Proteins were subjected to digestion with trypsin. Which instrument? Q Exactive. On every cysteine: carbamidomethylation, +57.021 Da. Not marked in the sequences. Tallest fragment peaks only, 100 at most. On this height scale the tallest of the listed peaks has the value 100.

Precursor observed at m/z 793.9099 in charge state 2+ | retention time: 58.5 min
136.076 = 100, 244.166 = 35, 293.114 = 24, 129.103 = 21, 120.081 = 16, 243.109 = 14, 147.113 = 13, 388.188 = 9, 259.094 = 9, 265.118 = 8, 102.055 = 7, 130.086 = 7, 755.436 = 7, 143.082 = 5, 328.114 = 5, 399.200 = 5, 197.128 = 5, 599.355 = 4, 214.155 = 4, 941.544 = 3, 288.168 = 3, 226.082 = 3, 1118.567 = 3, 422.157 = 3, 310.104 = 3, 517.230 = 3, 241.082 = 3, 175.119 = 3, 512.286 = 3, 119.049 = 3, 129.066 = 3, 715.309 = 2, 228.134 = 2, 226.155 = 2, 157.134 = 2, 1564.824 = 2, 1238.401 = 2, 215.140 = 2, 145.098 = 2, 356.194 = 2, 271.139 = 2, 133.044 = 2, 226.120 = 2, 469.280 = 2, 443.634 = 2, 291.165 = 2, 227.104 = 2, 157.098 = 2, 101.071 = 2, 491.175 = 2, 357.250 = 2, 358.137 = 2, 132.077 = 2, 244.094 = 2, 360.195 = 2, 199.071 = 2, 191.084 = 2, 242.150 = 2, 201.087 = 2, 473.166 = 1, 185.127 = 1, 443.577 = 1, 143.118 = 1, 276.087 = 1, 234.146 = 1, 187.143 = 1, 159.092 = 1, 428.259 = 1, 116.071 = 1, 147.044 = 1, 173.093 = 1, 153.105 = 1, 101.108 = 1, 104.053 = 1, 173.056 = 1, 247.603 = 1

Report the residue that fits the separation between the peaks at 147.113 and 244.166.
Gap: 97.053 | Match: proline (P) | Residue mass: 97.053

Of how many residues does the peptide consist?
14 residues.

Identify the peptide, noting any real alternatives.
[Gln->pyro-Glu]-QIYEESVGVNQIPK - 99%

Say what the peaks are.
* 101.071 = immonium Q
* 101.108 = immonium K
* 102.055 = immonium E
* 129.103 = y1-H2O
* 130.086 = y1-NH3
* 136.076 = immonium Y
* 147.113 = y1
* 157.098 = internal-VG
* 197.128 = a2
* 214.155 = internal-QI-CO
* 226.155 = y2-H2O
* 241.082 = internal-EE-H2O
* 242.150 = internal-QI
* 243.109 = internal-NQ
* 244.166 = y2
* 259.094 = internal-EE
* 265.118 = internal-YE-CO
* 271.139 = internal-GVN
* 293.114 = internal-YE
* 356.194 = internal-NQI
* 357.250 = y3
* 360.195 = a3
* 388.188 = b3
* 399.200 = internal-GVNQ
* 422.157 = internal-YEE
* 517.230 = b4
* 599.355 = y5
* 755.436 = y7
* 941.544 = y9

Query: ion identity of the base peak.
The peak at m/z 136.076 is the ion immonium Y, which here means the immonium ion of tyrosine.

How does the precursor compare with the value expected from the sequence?
The error is +4.1 ppm relative to the theoretical m/z of 793.9067.

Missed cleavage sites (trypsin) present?
No, none.

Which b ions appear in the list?
b3 and b4.